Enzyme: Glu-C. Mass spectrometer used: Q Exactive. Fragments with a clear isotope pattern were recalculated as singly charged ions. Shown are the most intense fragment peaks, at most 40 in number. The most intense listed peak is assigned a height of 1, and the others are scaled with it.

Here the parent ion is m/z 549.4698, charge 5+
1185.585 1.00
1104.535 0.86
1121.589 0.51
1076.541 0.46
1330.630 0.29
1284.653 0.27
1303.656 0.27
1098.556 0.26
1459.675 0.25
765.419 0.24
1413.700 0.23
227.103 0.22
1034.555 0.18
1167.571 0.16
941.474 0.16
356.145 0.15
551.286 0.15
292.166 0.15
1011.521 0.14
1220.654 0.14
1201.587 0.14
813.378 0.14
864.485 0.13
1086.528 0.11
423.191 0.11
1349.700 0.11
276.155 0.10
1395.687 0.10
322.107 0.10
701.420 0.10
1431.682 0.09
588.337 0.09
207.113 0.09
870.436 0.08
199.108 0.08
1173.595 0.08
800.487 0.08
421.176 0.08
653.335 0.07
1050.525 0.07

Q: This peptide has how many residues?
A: Peptide length = 23 residues.

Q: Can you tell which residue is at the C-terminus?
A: E, that is, glutamate.

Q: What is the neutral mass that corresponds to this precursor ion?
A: First m/z − 1.00728, then × 5: 2742.313 Da.

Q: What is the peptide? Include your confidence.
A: YKGETKSFYPEEVSSM[Oxidation]VLTKM[Oxidation]KE 0.99

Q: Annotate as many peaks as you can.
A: {"199.108": "internal PE-CO", "227.103": "internal PE", "276.155": "y_2", "292.166": "b_2", "322.107": "internal SSM[Oxidation]", "356.145": "internal PEE", "421.176": "internal VSSM[Oxidation]", "423.191": "y_3", "551.286": "y_4", "588.337": "y_5-CH4SO", "701.420": "y_6-CH4SO", "765.419": "y_6", "800.487": "y_7-CH4SO", "864.485": "y_7", "941.474": "b_8", "1011.521": "y_8", "1034.555": "y_9-CH4SO", "1076.541": "a_9", "1086.528": "b_9-H2O", "1098.556": "y_9", "1104.535": "b_9", "1121.589": "y_10-CH4SO", "1167.571": "y_10-H2O", "1173.595": "a_10", "1185.585": "y_10", "1201.587": "b_10", "1220.654": "y_11-CH4SO", "1284.653": "y_11", "1330.630": "b_11", "1349.700": "y_12-CH4SO", "1395.687": "y_12-H2O", "1413.700": "y_12", "1431.682": "a_12", "1459.675": "b_12"}